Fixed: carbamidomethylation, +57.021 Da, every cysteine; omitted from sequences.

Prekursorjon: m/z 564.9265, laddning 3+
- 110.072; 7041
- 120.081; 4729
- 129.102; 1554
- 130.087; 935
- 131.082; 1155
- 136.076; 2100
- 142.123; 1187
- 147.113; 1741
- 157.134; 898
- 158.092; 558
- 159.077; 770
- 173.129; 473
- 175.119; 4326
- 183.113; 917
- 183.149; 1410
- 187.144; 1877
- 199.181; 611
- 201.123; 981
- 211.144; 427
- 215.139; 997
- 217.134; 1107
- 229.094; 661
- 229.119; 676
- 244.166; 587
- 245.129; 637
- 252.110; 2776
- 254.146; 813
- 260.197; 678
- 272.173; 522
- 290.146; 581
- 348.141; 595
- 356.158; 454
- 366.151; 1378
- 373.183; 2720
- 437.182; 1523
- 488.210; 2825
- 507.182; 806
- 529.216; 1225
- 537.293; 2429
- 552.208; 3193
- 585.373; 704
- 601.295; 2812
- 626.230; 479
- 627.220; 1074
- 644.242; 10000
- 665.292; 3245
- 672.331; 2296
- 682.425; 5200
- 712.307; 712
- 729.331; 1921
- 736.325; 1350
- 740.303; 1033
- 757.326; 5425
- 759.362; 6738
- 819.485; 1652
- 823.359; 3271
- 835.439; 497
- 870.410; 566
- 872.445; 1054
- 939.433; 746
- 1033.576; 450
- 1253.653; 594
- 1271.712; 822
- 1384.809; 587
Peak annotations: 110.072 (imm H); 131.082 (int(SA-CO)); 136.076 (imm Y); 158.092 (y1-NH3); 159.077 (int(SA)); 173.129 (int(LS-CO)); 175.119 (y1); 183.113 (int(LS-H2O)); 201.123 (int(LS)); 229.094 (int(NN)); 229.119 (int(DI)); 252.110 (b2); 290.146 (y2); 348.141 (b3-H2O); 366.151 (b3); 373.183 (y3-CH4SO); 437.182 (y3); 488.210 (y4-CH4SO); 507.182 (int(NNYD)); 529.216 (b4); 552.208 (y4); 601.295 (y5-CH4SO); 626.230 (b5-H2O); 627.220 (b5-NH3); 644.242 (b5); 665.292 (y5); 672.331 (y6-CH4SO); 729.331 (a6); 736.325 (y6); 740.303 (b6-NH3); 757.326 (b6); 759.362 (y7-CH4SO); 823.359 (y7); 870.410 (b7); 872.445 (y8-CH4SO); 939.433 (b8-H2O)
Matches:
#1 HNNYDILSALDM[Oxidation]DR, 99%
Monoisotopic mass: 1691.7573 Da | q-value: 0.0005 | Protein match: Nicotinamide riboside kinase 1 (LOC118279213, A0A2H1VGW1) | Observed mass: 1691.758 Da | Residues the ladder does not order: H1-N2

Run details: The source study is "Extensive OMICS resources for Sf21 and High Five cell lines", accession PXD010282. The study covers Spodoptera frugiperda and Trichoplusia ni. Experimental condition: strain: Sf21; material: cells; extract: tryptic peptides, high pH reversed-phase prefractionated; method: MaxQuant Andromeda peak list, HCD FTMS. Digest: trypsin. Multiply charged fragments may be listed at their singly charged m/z, since the data were charge-deconvoluted.